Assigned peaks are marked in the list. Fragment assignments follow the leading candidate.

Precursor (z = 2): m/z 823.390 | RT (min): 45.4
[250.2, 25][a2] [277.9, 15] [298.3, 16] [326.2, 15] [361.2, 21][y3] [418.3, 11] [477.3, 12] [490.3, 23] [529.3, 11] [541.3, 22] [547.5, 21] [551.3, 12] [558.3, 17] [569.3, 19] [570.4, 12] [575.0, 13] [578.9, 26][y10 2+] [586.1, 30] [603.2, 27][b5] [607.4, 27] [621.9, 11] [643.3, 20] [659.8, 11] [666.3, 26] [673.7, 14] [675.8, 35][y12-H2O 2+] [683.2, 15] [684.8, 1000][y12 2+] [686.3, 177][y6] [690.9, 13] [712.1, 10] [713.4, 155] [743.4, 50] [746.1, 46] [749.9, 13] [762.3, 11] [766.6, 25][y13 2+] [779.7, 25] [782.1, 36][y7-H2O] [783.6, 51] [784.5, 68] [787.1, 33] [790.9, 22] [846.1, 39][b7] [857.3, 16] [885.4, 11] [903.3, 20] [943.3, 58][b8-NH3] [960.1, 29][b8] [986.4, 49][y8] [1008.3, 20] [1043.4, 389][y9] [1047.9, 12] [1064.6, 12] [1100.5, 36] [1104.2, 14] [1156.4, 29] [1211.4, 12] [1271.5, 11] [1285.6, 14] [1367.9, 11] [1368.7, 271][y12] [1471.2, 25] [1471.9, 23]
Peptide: (+57.02)-GYPDIGWNPVEGER, probability 0.80
Neutral mass: 1644.765 Da

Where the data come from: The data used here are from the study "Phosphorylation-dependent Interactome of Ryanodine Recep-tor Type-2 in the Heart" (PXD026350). The specimen is from Mus musculus. Recorded for this sample: material: heart ventricle lysate. Protease: trypsin. Instrument: LTQ Orbitrap Discovery; fragmentation: CID. Fragment masses are of low resolution, good to about 0.5 m/z.